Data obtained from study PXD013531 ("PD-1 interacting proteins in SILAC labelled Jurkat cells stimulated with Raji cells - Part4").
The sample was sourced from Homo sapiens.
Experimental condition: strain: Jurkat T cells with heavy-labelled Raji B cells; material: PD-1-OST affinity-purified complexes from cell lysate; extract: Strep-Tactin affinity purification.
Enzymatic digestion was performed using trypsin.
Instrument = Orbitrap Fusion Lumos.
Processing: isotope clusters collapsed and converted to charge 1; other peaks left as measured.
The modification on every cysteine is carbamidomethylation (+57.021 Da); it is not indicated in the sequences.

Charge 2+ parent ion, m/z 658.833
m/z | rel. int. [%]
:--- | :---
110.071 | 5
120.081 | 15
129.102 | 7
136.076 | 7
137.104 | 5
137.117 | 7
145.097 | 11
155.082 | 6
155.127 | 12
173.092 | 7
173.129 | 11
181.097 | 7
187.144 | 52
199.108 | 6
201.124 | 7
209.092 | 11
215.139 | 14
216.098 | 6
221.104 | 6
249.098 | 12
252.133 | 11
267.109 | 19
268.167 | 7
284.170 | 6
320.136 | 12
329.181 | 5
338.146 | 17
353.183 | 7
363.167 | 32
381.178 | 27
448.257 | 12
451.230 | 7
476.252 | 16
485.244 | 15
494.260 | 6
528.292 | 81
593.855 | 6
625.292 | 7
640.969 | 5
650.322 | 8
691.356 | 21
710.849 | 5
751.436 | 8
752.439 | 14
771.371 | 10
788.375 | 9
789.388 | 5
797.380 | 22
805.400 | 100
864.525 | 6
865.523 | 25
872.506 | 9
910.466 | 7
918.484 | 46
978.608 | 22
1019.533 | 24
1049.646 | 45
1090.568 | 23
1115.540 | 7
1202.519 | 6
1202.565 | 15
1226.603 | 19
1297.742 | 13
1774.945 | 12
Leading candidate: EPATINYPFEK[Label:13C(6)15N(2)]
Probability correct: 99%
Modifications: a heavy SILAC label on K11 | Intensity explained: 52% | Taxon: Homo sapiens | Precursor neutral mass: 1315.651 Da | Residues whose order the peaks leave open: E1-P2, P8-F9
Matched peaks: 155.127: y1; 284.170: y2; 528.292: y4; 691.356: y5; 805.400: y6; 918.484: y7; 1019.533: y8; 1090.568: y9; 137.117: y1-H2O; 788.375: y6-NH3; 451.230: y7-NH3(2+); 209.092: b2-H2O; 381.178: b4-H2O; 494.260: b5-H2O; 771.371: b7-H2O; 199.108: a2; 650.322: p-NH3(2+); 145.097: int(AT-CO); 155.082: int(AT-H2O); 173.092: int(AT); 187.144: int(TI-CO); 215.139: int(TI); 329.181: int(TIN); 120.081: imm F; 136.076: imm Y